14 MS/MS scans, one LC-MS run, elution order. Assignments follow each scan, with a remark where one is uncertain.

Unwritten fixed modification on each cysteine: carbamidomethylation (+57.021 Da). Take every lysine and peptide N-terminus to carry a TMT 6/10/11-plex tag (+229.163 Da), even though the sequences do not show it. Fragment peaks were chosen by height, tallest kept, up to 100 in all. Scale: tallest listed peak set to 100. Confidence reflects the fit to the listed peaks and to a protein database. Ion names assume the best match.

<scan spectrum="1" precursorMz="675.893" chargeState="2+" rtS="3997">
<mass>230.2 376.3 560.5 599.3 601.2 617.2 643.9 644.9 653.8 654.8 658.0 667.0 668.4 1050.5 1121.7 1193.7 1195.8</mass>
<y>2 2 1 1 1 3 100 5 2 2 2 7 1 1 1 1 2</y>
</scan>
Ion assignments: 376.3 y1, 599.3 b5, 667.0 parent-H2O^2
Call: GAGLAQM[+15.9949]TK
Confidence in the match: 90%
Calculated mass: 1349.7743 Da | Matched intensity: 7%

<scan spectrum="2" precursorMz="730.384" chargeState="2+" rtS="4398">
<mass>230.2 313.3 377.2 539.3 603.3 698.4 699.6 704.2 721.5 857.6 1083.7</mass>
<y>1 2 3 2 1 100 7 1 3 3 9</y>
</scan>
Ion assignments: 1083.7 y10, 377.2 b1, 603.3 b3, 721.5 parent-H2O^2
Call: M[+15.9949]PEPNAMVAVR
Confidence in the match: 60%
Alternative assignments: another sequence or form 40%

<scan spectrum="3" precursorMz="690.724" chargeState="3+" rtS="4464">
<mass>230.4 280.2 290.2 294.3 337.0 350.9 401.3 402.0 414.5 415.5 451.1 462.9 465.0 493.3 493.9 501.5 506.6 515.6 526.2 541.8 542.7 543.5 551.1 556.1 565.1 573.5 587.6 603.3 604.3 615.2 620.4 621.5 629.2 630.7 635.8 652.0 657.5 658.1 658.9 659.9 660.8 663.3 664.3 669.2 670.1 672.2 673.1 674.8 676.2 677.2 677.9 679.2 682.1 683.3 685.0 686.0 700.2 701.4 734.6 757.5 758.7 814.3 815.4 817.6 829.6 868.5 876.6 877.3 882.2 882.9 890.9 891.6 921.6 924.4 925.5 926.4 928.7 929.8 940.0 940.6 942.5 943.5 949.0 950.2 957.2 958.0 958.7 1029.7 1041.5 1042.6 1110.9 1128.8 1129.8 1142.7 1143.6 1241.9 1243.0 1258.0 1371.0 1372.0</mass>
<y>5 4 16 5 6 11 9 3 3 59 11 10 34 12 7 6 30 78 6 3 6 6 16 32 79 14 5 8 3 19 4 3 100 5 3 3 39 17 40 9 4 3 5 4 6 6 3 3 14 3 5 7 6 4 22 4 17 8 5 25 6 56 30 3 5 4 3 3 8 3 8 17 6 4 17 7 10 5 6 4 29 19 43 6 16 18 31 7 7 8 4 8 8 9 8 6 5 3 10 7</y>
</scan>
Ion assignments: 290.2 y2, 603.3 y5, 700.2 y6, 757.5 y7, 814.3 y8, 942.5 y9, 1041.5 y10, 1142.7 y11, 587.6 b1, 829.6 b3, 415.5 b3^2, 928.7 b4, 465.0 b4^2, 1029.7 b5, 515.6 b5^2, 1128.8 b6, 565.1 b6^2, 629.2 b7^2, 657.5 b8^2, 1371.0 b9, 734.6 b10^2, 890.9 b13^2, 949.0 b14^2, 401.3 y3-H2O, 925.5 y9-NH3, 462.9 y9-H2O^2, 350.9 b2^2 or y6^2, 685.0 parent-H2O^3, 604.3 y5 iso1, 701.4 y6 iso1, 758.7 y7 iso1, 815.4 y8 iso1, 926.4 y9-NH3 iso1, 929.8 b4 iso1, 943.5 y9 iso1, 1143.6 y11 iso1, 1372.0 b9 iso1
Call: KLEVTVQGGPPSEDR
Confidence in the match: 99%
Calculated mass: 2069.1523 Da | Matched intensity: 61%

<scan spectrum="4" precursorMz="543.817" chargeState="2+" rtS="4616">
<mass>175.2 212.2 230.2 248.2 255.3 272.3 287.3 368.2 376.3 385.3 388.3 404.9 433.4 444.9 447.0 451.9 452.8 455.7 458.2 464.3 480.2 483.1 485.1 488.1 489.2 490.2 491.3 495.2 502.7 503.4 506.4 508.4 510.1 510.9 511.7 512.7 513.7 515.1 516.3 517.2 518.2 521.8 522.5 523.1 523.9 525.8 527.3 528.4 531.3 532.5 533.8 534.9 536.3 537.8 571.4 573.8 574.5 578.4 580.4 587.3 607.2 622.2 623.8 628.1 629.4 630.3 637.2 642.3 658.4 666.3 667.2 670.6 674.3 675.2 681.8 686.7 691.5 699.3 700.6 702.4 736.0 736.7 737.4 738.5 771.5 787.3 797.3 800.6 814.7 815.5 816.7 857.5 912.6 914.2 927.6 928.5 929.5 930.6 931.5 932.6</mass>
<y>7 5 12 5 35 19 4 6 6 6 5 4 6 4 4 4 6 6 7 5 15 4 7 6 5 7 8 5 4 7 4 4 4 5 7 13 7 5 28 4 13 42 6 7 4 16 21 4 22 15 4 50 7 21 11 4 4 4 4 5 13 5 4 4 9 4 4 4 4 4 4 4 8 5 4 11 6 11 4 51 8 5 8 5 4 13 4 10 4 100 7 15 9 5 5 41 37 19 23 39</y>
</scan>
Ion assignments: 175.2 y1, 272.3 y2, 385.3 y3, 571.4 y4, 699.3 y5, 800.6 y6, 287.3 b1, 388.3 b2, 516.3 b3, 702.4 b4, 815.5 b5, 912.6 b6, 368.2 y3-NH3, 534.9 parent-H2O^2, 517.2 b3 iso1
Call: GTQWLPR
Confidence in the match: 99%
Calculated mass: 1085.6185 Da | Matched intensity: 30%

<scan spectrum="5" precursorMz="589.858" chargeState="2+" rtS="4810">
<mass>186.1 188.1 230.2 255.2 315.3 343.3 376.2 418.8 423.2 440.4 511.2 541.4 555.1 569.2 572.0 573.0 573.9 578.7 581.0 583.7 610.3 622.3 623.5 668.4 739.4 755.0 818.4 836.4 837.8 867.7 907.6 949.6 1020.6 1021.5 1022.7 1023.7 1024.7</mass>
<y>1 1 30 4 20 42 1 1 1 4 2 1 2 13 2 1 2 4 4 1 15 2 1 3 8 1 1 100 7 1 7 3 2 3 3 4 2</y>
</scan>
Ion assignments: 511.2 y5, 610.3 y6, 836.4 y8, 569.2 b3, 668.4 b4, 907.6 b7, 255.2 y2-NH3, 315.3 a1, 343.3 b1 or y3, 739.4 y7 or b5, 581.0 parent-H2O^2
Call: IPEVAPAPR
Confidence in the match: 99%
Calculated mass: 1177.7022 Da | Matched intensity: 72%

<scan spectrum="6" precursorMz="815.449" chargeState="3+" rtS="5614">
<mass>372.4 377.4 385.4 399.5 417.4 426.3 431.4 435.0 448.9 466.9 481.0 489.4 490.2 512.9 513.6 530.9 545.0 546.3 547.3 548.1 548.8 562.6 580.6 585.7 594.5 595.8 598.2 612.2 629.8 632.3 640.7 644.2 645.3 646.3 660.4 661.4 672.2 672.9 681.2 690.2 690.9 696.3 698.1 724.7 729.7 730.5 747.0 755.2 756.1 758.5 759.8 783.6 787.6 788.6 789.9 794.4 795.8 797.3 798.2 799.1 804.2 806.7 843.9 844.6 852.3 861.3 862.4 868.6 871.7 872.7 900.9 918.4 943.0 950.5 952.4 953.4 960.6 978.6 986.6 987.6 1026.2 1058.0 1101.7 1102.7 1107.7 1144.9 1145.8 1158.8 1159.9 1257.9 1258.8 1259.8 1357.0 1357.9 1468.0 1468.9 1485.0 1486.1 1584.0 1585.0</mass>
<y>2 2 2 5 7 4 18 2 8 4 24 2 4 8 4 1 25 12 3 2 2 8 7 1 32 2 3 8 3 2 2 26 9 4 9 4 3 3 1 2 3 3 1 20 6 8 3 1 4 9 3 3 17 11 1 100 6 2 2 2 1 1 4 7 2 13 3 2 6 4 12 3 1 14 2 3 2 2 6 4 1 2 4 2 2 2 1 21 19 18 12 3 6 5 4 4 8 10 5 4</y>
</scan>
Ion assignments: 546.3 y5, 758.5 y7, 871.7 y8, 986.6 y9, 1101.7 y10, 1158.8 y11, 1257.9 y12, 1357.0 y13, 1485.0 y14, 1584.0 y15, 861.3 y16^2, 377.4 b1, 724.7 b4, 431.4 b5^2, 481.0 b6^2, 545.0 b7^2, 594.5 b8^2, 644.2 b9^2, 787.6 b12^2, 900.9 b14^2, 950.5 b15^2, 547.3 y5 iso1, 872.7 y8 iso1, 987.6 y9 iso1, 1102.7 y10 iso1, 1159.9 y11 iso1, 1258.8 y12 iso1, 1357.9 y13 iso1, 1585.0 y15 iso1
Call: M[+15.9949]IPHHVQVVGDDLLVTNVGR
Confidence in the match: 99%
Calculated mass: 2443.3209 Da | Matched intensity: 50%

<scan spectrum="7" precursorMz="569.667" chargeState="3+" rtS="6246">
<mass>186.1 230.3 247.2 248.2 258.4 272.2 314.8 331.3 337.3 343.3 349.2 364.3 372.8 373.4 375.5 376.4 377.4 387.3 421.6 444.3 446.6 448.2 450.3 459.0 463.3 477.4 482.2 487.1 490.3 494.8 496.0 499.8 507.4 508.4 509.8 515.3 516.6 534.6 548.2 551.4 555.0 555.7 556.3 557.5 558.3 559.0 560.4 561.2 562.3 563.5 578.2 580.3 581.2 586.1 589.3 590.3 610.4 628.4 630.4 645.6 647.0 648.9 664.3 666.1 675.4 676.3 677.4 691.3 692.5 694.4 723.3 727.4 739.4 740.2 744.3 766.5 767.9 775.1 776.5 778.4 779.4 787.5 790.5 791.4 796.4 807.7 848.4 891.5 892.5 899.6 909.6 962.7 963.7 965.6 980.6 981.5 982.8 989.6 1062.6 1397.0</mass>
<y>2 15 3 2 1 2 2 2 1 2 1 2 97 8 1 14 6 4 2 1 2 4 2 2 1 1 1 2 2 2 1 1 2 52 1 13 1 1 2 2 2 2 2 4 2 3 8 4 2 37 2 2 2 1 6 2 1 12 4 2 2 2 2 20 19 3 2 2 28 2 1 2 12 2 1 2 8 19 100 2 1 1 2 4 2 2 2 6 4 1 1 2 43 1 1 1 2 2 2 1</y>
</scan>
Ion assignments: 376.4 y1, 645.6 y3, 372.8 y4^2, 508.4 y7^2, 666.1 y10^2, 377.4 b1, 563.5 b3, 692.5 b4, 791.4 b5, 963.7 b7, 1062.6 b8, 421.6 y5-H2O^2, 387.3 b5-H2O^2
Call: FADEVGDVLRK
Confidence in the match: 99%
Calculated mass: 1705.9769 Da | Matched intensity: 46%

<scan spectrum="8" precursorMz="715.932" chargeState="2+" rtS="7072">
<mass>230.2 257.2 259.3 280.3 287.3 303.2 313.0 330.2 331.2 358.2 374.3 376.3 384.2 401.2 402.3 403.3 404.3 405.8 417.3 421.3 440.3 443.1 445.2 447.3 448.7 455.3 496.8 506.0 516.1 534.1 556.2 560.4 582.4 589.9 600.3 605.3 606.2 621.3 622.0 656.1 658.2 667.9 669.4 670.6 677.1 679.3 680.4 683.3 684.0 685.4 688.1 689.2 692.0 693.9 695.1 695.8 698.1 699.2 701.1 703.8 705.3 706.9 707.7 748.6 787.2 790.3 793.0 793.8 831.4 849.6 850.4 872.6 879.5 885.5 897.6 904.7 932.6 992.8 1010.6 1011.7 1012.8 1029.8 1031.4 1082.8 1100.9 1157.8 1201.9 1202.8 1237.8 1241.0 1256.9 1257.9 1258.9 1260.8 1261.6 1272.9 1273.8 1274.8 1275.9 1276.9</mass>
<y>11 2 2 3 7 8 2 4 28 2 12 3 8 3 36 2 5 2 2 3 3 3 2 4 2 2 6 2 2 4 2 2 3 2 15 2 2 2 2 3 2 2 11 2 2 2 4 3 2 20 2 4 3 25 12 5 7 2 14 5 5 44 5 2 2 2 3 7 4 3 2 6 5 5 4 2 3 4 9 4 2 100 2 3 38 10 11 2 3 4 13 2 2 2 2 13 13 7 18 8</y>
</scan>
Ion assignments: 421.3 y3, 831.4 y7, 932.6 y8, 1029.8 y9, 1100.9 y10, 331.2 b1, 402.3 b2, 600.3 b4, 897.6 b7, 1010.6 b8, 1157.8 b9, 1256.9 b10, 404.3 y3-NH3, 1082.8 y10-H2O, 384.2 b2-H2O, 582.4 b4-H2O, 879.5 b7-H2O, 992.8 b8-H2O, 303.2 a1, 374.3 a2, 706.9 parent-H2O^2, 1257.9 b10 iso1
Call: TAPTLPSIFVR
Confidence in the match: 99%
Calculated mass: 1429.8496 Da | Matched intensity: 50%

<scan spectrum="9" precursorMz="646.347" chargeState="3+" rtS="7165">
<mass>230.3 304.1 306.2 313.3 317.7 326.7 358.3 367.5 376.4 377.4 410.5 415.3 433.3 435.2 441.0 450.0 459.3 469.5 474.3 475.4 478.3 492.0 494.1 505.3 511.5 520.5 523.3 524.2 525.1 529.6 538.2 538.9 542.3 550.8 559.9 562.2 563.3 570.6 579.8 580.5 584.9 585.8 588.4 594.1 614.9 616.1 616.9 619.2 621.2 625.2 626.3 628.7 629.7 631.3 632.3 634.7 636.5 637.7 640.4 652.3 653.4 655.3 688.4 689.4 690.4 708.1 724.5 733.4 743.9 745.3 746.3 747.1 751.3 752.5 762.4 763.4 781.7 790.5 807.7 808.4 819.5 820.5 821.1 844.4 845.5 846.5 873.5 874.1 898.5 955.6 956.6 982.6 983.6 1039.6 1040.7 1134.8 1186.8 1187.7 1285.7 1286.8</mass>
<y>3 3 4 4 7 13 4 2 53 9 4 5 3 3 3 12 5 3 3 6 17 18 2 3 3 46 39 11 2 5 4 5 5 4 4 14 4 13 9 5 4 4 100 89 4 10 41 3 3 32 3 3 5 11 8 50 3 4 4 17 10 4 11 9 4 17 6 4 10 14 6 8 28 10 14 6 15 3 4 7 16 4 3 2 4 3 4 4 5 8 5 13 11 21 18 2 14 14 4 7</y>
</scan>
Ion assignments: 376.4 y1, 523.3 y2, 652.3 y3, 326.7 y3^2, 751.3 y4, 898.5 y5, 450.0 y5^2, 955.6 y6, 478.3 y6^2, 559.9 y7^2, 588.4 y8^2, 688.4 y10^2, 415.3 b2, 562.2 b3, 762.4 b5, 819.5 b6, 982.6 b7, 492.0 b7^2, 1039.6 b8, 520.5 b8^2, 1186.8 b9, 594.1 b9^2, 1285.7 b10, 708.1 b11^2, 781.7 b12^2, 358.3 y1-H2O, 733.4 y4-H2O, 631.3 b4-H2O, 745.3 b5-NH3, 634.7 b10-H2O^2, 377.4 y1 iso1, 524.2 y2 iso1, 563.3 b3 iso1, 746.3 b5-NH3 iso1, 752.5 y4 iso1, 763.4 b5 iso1, 820.5 b6 iso1, 956.6 y6 iso1
Call: GQFSLGYGFVEM[+15.9949]K
Confidence in the match: 99%
Calculated mass: 1936.0170 Da | Matched intensity: 66%

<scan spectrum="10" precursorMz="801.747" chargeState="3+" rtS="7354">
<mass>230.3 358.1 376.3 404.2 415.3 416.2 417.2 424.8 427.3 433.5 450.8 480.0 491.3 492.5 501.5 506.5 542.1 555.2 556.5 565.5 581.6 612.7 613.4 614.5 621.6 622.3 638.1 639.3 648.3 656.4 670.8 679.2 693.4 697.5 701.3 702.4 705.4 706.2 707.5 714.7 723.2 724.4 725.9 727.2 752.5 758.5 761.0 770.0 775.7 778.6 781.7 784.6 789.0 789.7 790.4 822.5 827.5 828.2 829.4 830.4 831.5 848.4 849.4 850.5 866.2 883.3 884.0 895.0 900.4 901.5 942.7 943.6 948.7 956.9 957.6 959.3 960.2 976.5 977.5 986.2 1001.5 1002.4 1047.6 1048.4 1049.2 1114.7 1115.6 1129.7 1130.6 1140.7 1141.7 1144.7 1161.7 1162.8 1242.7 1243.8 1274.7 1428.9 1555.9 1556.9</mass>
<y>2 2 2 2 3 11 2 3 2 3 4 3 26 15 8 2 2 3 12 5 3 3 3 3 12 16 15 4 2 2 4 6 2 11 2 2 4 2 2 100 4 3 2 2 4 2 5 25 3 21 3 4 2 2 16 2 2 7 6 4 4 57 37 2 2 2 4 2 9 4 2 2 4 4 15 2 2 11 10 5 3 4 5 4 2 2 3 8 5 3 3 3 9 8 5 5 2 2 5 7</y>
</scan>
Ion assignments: 404.2 y3, 491.3 y4, 848.4 y7, 976.5 y8, 1047.6 y9, 1161.7 y10, 1274.7 y11, 752.5 y13^2, 416.2 b1, 614.5 b3, 701.3 b4, 758.5 b5, 900.4 b7, 1001.5 b8, 501.5 b8^2, 1129.7 b9, 1242.7 b10, 622.3 b10^2, 714.7 b12^2, 1555.9 b13, 778.6 b13^2, 638.1 y5 or y11^2, 417.2 b1 iso1, 849.4 y7 iso1, 901.5 b7 iso1, 1048.4 y9 iso1, 1130.6 b9 iso1, 1162.8 y10 iso1
Call: WPTSGAATQLNAQPLFSNDR
Confidence in the match: 99%
Calculated mass: 2402.2182 Da | Matched intensity: 55%

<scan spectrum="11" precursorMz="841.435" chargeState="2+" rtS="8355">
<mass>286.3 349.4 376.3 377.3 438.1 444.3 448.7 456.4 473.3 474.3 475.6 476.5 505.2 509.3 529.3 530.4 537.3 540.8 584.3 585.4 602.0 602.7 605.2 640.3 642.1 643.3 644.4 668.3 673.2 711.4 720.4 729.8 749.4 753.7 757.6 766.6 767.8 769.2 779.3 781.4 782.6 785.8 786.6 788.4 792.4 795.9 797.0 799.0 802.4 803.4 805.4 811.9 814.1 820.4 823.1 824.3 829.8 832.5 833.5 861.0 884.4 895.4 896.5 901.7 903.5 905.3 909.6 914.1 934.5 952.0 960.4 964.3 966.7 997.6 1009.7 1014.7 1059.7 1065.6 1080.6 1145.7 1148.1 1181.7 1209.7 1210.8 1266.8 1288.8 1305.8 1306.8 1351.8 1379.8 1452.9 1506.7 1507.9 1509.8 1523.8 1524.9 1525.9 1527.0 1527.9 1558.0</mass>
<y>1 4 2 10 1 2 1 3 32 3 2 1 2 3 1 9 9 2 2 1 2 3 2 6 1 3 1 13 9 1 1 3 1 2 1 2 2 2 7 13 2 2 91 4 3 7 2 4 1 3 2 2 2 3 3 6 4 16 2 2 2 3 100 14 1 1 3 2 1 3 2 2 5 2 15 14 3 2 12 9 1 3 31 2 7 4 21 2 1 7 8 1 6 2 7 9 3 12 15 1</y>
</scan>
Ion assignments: 473.3 y4, 673.2 y6, 786.6 y7, 901.7 y8, 1014.7 y9, 1145.7 y10, 1305.8 y11, 377.3 b1, 537.3 b2, 668.3 b3, 781.4 b4, 896.5 b5, 1009.7 b6, 1080.6 b7, 1209.7 b8, 1266.8 b9, 1379.8 b10, 1507.9 b11, 456.4 y4-NH3, 997.6 y9-NH3, 1288.8 y11-NH3, 349.4 a1, 509.3 a2, 640.3 a3, 1181.7 a8, 832.5 parent-H2O^2, 474.3 y4 iso1, 1210.8 b8 iso1, 1306.8 y11 iso1
Call: FCMLDLAEGLQR
Confidence in the match: 99%
Calculated mass: 1680.8530 Da | Matched intensity: 69%

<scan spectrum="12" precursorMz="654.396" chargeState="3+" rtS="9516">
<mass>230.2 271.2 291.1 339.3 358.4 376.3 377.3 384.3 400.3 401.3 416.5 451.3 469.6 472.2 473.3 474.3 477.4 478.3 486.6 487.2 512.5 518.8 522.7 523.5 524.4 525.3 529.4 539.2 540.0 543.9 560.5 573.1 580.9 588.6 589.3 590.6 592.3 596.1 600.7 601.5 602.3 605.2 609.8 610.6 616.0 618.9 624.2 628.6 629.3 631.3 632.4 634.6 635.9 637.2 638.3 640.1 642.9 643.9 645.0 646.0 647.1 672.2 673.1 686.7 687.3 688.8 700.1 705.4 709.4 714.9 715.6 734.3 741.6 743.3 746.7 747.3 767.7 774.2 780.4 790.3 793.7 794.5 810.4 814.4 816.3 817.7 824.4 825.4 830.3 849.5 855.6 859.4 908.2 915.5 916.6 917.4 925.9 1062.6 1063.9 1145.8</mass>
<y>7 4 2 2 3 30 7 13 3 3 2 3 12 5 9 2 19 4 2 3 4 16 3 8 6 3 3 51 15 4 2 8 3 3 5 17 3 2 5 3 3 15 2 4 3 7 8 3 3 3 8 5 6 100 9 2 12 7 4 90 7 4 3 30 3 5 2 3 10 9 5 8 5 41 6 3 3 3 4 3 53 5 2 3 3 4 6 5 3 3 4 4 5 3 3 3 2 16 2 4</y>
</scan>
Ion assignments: 376.3 y1, 477.4 y2, 590.6 y3, 400.3 b2, 709.4 b5, 469.6 b7^2, 518.8 b8^2, 605.2 b10^2, 686.7 b11^2, 743.3 b12^2, 793.7 b13^2, 377.3 y1 iso1, 478.3 y2 iso1
Call: AVPLVDLVDGYITK
Confidence in the match: 99%
Calculated mass: 1960.1651 Da | Matched intensity: 29%

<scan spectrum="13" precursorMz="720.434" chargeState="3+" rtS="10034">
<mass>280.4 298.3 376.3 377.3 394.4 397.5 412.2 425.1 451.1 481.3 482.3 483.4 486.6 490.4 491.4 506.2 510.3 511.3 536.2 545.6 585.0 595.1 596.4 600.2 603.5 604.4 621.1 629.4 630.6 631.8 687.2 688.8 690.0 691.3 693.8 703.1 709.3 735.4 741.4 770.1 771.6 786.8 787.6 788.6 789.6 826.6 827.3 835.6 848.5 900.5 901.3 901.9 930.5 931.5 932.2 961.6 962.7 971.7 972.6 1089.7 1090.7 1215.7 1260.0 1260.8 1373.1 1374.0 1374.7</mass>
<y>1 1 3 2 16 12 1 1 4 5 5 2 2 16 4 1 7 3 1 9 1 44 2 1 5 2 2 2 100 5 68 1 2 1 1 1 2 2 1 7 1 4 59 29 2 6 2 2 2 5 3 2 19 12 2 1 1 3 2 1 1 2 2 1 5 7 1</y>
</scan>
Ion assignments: 376.3 y1, 490.4 y2, 603.5 y3, 787.6 y5, 394.4 y5^2, 900.5 y6, 971.7 y7, 735.4 b4, 848.5 b5, 481.3 b6^2, 1089.7 b7, 545.6 b7^2, 595.1 b8^2, 630.6 b9^2, 687.2 b10^2, 770.1 b12-H2O^2, 826.6 b13-H2O^2, 491.4 y2 iso1, 604.4 y3 iso1, 788.6 y5 iso1, 972.6 y7 iso1, 1090.7 b7 iso1
Call: TFEQLLQVALPSLNK
Confidence in the match: 99%
Calculated mass: 2158.2767 Da | Matched intensity: 74%

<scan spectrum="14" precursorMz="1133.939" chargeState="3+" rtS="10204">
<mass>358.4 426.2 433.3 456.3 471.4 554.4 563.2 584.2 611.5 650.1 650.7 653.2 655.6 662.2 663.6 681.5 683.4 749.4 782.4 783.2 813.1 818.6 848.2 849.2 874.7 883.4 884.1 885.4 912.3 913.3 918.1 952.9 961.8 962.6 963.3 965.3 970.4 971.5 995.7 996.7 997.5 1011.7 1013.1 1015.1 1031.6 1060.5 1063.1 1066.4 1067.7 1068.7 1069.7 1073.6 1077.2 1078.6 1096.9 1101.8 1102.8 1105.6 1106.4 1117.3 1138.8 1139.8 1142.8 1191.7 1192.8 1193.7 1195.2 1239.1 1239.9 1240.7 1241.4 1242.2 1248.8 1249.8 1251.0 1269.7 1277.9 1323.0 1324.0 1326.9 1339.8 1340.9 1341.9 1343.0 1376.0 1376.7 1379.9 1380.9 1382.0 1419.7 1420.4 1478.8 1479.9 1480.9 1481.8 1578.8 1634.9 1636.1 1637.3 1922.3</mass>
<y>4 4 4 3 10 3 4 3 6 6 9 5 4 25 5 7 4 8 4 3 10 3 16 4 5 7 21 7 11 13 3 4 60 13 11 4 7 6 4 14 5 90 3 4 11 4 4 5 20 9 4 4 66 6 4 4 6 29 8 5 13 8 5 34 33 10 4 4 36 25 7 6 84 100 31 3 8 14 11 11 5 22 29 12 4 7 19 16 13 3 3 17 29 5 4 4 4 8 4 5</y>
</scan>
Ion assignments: 563.2 y5, 749.4 y7, 995.7 y9, 1191.7 y11, 1248.8 y12, 1379.9 y13, 1478.8 y14, 1634.9 y16, 358.4 b1, 471.4 b2, 681.5 b4, 782.4 b5, 996.7 b7, 1067.7 b8, 1138.8 b9, 1239.9 b10, 1340.9 b11, 912.3 b17^2, 1922.3 b18, 961.8 b18^2, 1376.0 b26^2, 874.7 b16-H2O^2, 848.2 b15^2 or y8, 997.5 b7 iso1, 1068.7 b8 iso1, 1139.8 b9 iso1, 1240.7 b10 iso1, 1380.9 y13 iso1
Call: QLPLTTLAATTPEGAAGVVMGPVFVVSGSEDR
Confidence in the match: 99%
Calculated mass: 3398.7958 Da | Matched intensity: 36%

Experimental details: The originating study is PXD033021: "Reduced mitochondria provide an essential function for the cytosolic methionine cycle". Sampled organism(s): Paratrimastix pyriformis. The study maps the subcellular proteome of the free-living anaerobic flagellate Paratrimastix pyriformis, which has reduced mitochondria, using LOPIT. Differential centrifugation fractions were TMT-labelled, pooled into one multiplex and split into high-pH reversed-phase fractions, to assign proteins to organelles including those of one-carbon folate metabolism. Sample conditions: material: cells; tmt channels: differential centrifugation subcellular fractions (LOPIT). Enzyme used for proteolysis: trypsin. The mass spectrometer used was Orbitrap Fusion, with CID as the fragmentation method. Expect fragment mass errors of up to 0.5 m/z.